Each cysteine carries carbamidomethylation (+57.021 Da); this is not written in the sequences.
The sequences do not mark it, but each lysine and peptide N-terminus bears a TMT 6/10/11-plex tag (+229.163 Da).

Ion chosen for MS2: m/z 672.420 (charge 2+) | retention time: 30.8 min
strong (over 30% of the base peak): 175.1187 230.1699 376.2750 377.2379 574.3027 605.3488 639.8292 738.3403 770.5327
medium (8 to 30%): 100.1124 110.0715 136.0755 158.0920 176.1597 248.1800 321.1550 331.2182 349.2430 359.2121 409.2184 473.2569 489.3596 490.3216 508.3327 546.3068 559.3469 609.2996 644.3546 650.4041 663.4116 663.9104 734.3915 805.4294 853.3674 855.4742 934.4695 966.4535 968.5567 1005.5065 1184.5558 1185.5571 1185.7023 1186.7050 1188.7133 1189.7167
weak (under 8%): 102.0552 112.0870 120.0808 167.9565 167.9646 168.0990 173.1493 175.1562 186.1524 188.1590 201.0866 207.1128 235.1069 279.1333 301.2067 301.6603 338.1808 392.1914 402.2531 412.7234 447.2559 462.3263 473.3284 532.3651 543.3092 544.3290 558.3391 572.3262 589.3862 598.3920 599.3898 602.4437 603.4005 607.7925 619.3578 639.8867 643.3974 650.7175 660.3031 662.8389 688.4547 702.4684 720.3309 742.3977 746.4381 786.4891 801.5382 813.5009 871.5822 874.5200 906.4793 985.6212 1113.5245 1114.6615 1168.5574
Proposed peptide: ENTPAILK
How sure: almost certain
Alternative assignments: none close
Mods: only the fixed ones
Chemical formula: C55[13C]8H108N12[15N]2O17
Calculated monoisotopic mass: 1342.8226 Da
Share of listed intensity explained: 28%
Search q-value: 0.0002
From protein: C4-dicarboxylate ABC transporter permease (DQK91_16200, A0A6P1ZH75)
Location: 405-412
Residues whose order the peaks leave open: P4-A5
Interpreted peaks:
376.2750	y1
489.3596	y2
602.4437	y3
770.5327	y5
871.5822	y6
985.6212	y7
359.2121	b1
473.2569	b2
574.3027	b3
742.3977	b5
855.4742	b6
968.5567	b7
331.2182	a1
546.3068	a3
663.4116	prec-H2O^2
663.9104	prec-NH3^2
102.0552	imm(E)
230.1699	intact tag
Apparently also in the isolation window: TAAAVVAGVK [z=2] - b2 402.2531, y3 532.3651, b4 544.3290, y4 603.4005, b5 643.3974, y5 702.4684, y6 801.5382, b7 813.5009

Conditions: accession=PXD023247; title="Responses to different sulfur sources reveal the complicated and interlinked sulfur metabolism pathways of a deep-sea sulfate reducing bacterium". This sample is of Oceanidesulfovibrio marinus origin. Conditions of this sample: run type: fraction series; strain: CS1; material: cells. The protease used was trypsin. Measured on Q Exactive Plus (HCD).